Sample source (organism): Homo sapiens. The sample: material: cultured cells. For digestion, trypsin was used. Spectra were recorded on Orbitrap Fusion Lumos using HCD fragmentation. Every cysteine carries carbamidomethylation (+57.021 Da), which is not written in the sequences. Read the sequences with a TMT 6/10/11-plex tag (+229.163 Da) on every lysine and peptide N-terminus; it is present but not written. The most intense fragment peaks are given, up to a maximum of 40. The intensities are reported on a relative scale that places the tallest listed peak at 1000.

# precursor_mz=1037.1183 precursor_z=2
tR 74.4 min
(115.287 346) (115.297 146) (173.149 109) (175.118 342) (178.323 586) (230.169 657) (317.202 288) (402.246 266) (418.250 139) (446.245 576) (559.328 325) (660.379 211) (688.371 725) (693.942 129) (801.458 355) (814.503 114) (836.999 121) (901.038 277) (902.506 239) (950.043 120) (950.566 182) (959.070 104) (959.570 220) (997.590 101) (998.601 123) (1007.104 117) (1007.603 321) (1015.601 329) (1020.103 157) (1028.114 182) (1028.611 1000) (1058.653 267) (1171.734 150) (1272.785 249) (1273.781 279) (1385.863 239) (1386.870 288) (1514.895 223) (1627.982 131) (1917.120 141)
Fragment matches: y1 +R at 175.12, y3 +QV at 402.25, y7 at 1058.65, y8 +L at 1171.73, y9 +T at 1272.79, y10 +L at 1385.86, y11 +E at 1514.90, y12 +L at 1627.98, y12++ at 814.50, b1 +S at 317.20, b2 +E at 446.25, b3 +L at 559.33, b4 +E at 688.37, b5 +L at 801.46, b6 +T at 902.51, b7 +L at 1015.60, b7-H2O at 997.59, a2 at 418.25, a4 at 660.38, precursor-H2O++ at 1028.11, precursor-NH3++ at 1028.61, tag ion at 230.17, b7-H2O iso1 at 998.60, y9 iso1 at 1273.78, y10 iso1 at 1386.87
Rank 1: SELELTLGKLEQVR - almost certain
Formula: C86[13C]8H163N21[15N]2O28
Monoisotopic mass: 2072.2247 Da
Bond coverage: 9 of 13
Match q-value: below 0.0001
Neutral mass: 2072.222 Da
Order not shown by the fragments: G8-E11, Q12-V13